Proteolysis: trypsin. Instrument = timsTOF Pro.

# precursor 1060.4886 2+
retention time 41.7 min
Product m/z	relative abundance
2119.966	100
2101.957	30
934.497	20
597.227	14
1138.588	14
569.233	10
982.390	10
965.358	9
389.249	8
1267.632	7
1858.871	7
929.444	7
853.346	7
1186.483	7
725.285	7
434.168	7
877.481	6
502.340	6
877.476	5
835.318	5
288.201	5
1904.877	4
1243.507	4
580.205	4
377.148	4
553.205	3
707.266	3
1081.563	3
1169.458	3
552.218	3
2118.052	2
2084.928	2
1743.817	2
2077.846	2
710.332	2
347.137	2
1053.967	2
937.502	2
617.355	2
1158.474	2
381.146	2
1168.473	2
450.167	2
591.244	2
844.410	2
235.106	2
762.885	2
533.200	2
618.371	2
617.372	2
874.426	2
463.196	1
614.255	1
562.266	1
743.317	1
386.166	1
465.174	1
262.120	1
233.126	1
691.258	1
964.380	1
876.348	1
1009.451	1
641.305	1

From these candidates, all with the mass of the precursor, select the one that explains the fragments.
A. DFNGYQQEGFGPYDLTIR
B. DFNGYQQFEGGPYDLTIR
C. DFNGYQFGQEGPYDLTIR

Option: A; peptide: DFNGYQQEGFGPYDLTIR.

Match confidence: 99%
Assigned peaks:
| m/z | ion |
|---|---|
| 235.106 | a2 |
| 262.120 | FN internal |
| 288.201 | y2 |
| 377.148 | b3 |
| 386.166 | QQE internal |
| 389.249 | y3 |
| 434.168 | b4 |
| 463.196 | NGYQ internal |
| 502.340 | y4 |
| 569.233 | a5 |
| 580.205 | b5-NH3 |
| 597.227 | b5 |
| 617.355 | y5 |
| 707.266 | b6-H2O |
| 725.285 | b6 |
| 853.346 | b7 |
| 877.476 | y7 |
| 929.444 | y16++ |
| 934.497 | y8 |
| 964.380 | b8-H2O |
| 965.358 | b8-NH3 |
| 982.390 | b8 |
| 1081.563 | y9 |
| 1138.588 | y10 |
| 1168.473 | b10-H2O |
| 1169.458 | b10-NH3 |
| 1186.483 | b10 |
| 1243.507 | b11 |
| 1267.632 | y11 |
| 1743.817 | y15 |
| 2119.966 | parent |